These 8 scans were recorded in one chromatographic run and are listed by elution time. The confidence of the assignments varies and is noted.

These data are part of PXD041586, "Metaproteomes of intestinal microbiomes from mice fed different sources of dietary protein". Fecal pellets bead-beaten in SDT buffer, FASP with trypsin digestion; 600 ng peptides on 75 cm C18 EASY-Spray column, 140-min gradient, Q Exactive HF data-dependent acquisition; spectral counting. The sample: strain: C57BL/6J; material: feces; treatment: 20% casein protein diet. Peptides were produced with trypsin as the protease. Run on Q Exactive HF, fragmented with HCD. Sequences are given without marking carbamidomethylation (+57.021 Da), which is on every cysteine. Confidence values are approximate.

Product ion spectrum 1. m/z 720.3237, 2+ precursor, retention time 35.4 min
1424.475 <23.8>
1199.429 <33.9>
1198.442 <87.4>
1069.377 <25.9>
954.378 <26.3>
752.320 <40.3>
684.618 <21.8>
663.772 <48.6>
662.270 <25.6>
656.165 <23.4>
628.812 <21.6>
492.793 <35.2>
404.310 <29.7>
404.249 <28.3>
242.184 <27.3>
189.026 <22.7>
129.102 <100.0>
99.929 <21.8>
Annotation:
m/z 1198.442: y10
m/z 752.320: y6
m/z 242.184: b2
m/z 954.378: y8
Putative IDs: {"KIEDSDDEM[Oxidation]SVR": 0.65}

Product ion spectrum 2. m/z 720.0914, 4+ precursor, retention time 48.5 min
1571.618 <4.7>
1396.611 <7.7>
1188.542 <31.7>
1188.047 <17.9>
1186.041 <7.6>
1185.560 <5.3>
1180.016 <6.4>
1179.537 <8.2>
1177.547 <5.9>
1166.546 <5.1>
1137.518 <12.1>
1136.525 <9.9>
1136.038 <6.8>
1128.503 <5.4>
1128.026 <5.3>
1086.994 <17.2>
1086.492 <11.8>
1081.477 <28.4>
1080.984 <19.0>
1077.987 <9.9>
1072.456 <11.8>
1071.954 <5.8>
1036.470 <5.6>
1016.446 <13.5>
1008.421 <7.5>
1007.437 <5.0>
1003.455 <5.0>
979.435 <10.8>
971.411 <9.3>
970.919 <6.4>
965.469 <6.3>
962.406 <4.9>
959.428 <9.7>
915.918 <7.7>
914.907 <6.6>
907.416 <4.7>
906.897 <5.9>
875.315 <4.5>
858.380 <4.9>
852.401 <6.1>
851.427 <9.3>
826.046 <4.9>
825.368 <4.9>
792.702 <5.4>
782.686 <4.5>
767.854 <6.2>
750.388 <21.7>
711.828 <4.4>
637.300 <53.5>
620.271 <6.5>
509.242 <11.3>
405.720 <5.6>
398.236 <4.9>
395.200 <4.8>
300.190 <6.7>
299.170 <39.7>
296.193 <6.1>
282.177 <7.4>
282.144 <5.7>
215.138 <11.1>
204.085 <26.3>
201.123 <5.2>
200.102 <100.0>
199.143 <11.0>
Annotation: no assignments
Putative IDs: unassigned

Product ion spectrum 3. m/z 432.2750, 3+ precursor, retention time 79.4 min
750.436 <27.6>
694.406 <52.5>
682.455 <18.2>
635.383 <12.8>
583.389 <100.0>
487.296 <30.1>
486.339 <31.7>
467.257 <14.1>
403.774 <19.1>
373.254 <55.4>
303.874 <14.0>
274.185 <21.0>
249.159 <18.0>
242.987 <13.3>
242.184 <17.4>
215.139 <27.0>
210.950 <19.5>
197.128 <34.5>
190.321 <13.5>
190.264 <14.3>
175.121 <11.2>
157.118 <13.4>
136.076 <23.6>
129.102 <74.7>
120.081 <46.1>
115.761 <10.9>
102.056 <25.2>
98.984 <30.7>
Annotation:
m/z 583.389: y5
m/z 373.254: y3
m/z 694.406: b6-H2O
m/z 486.339: y4
m/z 102.056: immonium E
m/z 274.185: y2
m/z 175.121: y1
Putative IDs: {"DLEIKIPIVVR": 0.65, "ELELKVPLVVR": 0.25}

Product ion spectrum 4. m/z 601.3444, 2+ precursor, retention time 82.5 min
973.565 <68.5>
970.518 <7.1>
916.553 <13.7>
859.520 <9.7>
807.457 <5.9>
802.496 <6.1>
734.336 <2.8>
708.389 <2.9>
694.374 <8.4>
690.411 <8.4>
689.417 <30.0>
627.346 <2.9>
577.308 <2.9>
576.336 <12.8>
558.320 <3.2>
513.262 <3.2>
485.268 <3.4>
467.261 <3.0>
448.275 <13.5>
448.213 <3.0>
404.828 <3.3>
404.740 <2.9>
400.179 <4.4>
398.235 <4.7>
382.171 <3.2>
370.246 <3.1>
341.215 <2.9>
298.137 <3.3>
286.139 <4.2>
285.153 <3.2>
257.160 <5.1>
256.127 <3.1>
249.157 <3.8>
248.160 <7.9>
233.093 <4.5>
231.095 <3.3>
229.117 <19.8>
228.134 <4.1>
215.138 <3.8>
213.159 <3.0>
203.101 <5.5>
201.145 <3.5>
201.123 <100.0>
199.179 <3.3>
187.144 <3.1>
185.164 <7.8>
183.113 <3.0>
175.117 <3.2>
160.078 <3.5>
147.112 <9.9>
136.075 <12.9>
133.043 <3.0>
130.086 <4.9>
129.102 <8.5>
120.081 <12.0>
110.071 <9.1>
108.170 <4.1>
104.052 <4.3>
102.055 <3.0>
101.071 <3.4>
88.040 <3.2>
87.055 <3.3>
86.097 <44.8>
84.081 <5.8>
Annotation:
m/z 201.123: a2
m/z 973.565: y10
m/z 86.097: immonium L/I
m/z 689.417: y7
m/z 229.117: b2
m/z 916.553: y9
m/z 147.112: y1
m/z 129.102: y1-H2O
m/z 802.496: y8
m/z 84.081: immonium K-NH3
m/z 130.086: y1-NH3
m/z 400.179: b4
m/z 286.139: b3
m/z 228.134: NL internal
m/z 485.268: a5
m/z 87.055: immonium N
m/z 88.040: a1
m/z 382.171: b4-H2O
m/z 513.262: b5
m/z 285.153: LGN internal
Putative IDs: {"DLGNLSLSAALK": 0.65, "DLGNLLSSAALK": 0.15}

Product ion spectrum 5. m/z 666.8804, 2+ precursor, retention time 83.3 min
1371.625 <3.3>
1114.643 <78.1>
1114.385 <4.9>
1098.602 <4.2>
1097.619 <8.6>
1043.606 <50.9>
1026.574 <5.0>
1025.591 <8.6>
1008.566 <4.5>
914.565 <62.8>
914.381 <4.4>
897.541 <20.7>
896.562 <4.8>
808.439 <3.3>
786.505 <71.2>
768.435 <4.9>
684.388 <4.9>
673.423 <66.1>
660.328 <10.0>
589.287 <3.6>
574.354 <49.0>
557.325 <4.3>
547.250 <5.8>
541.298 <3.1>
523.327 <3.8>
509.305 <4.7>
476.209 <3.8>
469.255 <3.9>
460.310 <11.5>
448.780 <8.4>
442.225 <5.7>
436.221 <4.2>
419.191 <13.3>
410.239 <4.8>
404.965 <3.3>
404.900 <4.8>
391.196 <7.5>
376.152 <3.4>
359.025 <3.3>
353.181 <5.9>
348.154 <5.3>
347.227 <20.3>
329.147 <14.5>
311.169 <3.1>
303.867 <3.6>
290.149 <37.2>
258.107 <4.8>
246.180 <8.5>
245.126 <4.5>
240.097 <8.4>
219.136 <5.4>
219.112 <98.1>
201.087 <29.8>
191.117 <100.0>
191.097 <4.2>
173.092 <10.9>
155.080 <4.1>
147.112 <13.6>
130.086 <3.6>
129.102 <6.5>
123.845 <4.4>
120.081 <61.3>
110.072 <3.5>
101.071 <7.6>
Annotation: no assignments
Putative IDs: unknown

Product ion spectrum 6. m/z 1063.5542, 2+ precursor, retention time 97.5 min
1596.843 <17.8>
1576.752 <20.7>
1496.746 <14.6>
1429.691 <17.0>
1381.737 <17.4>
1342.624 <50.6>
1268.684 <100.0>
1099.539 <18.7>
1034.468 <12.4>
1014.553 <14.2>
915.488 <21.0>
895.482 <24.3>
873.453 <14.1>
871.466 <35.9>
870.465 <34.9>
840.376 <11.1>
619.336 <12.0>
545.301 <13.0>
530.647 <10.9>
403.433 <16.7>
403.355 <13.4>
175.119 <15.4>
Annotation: no assignments
Putative IDs: no reliable match

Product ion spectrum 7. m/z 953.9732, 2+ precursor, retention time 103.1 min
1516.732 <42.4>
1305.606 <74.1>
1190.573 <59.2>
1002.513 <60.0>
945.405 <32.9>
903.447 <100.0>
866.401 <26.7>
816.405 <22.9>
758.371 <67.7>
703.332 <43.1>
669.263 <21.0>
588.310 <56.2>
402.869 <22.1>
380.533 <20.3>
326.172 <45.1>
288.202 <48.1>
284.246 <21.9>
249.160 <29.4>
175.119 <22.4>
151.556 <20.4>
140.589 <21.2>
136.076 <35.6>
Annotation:
m/z 903.447: y8
m/z 1305.606: y12
m/z 758.371: y14++
m/z 1002.513: y9
m/z 1190.573: y11
m/z 588.310: y5
m/z 288.202: y2
m/z 703.332: y6
m/z 136.076: immonium Y
m/z 249.160: a2
m/z 816.405: y7
m/z 175.119: y1
Putative IDs: {"LYDPLDGMVSIDGQDIR": 0.90}

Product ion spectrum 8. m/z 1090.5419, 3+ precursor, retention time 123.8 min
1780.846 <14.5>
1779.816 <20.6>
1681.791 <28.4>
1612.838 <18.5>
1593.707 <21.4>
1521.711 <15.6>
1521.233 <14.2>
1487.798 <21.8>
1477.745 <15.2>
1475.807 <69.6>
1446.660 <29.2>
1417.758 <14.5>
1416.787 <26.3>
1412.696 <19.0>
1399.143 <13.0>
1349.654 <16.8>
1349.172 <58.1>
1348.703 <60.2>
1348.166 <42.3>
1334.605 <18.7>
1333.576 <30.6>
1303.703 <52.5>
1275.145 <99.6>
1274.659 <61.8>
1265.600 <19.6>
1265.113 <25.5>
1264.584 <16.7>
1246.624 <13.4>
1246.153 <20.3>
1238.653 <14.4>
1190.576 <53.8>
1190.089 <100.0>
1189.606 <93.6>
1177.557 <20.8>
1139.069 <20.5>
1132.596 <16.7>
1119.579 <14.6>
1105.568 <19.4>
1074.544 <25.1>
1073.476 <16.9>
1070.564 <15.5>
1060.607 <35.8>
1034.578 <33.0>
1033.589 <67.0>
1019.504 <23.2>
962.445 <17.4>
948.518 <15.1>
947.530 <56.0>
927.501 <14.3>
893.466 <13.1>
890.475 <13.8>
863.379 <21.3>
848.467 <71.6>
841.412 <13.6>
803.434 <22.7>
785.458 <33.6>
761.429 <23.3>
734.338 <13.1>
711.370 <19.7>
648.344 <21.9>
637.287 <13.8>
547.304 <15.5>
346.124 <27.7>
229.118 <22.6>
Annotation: no assignments
Putative IDs: not identified